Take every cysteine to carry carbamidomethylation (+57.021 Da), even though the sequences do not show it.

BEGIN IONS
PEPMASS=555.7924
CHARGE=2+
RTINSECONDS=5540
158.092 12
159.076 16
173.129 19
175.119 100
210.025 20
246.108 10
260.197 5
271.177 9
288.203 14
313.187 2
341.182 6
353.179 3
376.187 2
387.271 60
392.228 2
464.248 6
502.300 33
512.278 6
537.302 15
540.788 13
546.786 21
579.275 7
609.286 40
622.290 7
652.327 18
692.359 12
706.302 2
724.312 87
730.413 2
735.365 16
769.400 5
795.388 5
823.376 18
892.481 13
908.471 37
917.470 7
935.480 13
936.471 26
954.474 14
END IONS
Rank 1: SASILDDVLR with a sodium ion in place of a proton (+21.982 Da) (unlocalised) (0.90)
Source protein: Fibrinogen gamma chain (fgg, A0A1S3RF10) | Observed mass: 1109.570 Da
Fragment ions:
y1-NH3 158.092
b2 159.076
y1 175.119
b3 246.108
y2-NH3 271.177
y2 288.203
b4-H2O 341.182
y3 387.271
y4 502.300
y9 2+ 512.278
parent-H2O 2+ 546.786
b6 609.286
b7-H2O 706.302
b7 724.312
y6-NH3 735.365
a8 795.388
b8 823.376
a9 908.471
y8-NH3 935.480
b9 936.471

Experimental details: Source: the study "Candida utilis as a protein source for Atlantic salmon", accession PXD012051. Derived from Salmo salar. Experimental condition: material: blood plasma. The enzyme used for digestion was trypsin. Which instrument? Q Exactive.